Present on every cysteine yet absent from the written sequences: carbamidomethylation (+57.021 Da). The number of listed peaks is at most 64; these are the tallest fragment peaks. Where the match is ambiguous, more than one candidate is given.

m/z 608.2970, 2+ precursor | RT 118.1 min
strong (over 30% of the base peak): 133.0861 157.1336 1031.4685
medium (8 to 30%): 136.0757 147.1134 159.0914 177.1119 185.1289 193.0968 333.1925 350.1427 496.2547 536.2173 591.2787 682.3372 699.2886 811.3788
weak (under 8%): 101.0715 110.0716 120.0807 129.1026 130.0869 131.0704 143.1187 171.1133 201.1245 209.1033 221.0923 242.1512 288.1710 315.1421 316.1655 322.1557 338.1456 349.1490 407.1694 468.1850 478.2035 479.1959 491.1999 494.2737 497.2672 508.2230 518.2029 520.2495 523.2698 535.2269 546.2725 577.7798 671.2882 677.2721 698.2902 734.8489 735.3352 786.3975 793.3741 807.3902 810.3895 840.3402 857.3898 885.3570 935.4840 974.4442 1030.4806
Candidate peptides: {"AIGYQ[Deamidated]WYWK": "confident"}
Modified residues: deamidation on Q5
Elemental formula: C62H78N12O14
Protein match: Cytochrome c oxidase subunit 2 (COX2, P00410)
Taxon: Saccharomyces cerevisiae
Observed mass: 1214.579 Da
Order not fixed by the main ion series: A1-I2
Peak assignments:
147.11	y(1)
333.19	y(2)
496.25	y(3)
682.34	y(4)
811.38	y(5)
974.44	y(6)
1031.47	y(7)
185.13	b(2)
242.15	b(3)
129.10	y(1)-H2O
130.09	y(1)-NH3
316.17	y(2)-NH3
157.13	a(2)
143.12	internal IG-CO
171.11	internal IG
193.10	internal GY-CO
221.09	internal GY
479.20	internal YQ[Deamidated]W
536.22	internal GYQ[Deamidated]W
136.08	Imm-Y
159.09	Imm-W

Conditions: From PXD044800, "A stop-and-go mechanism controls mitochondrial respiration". The origin of the sample is Saccharomyces cerevisiae. Proteins were subjected to digestion with trypsin. The instrument in this experiment was Orbitrap Exploris 480.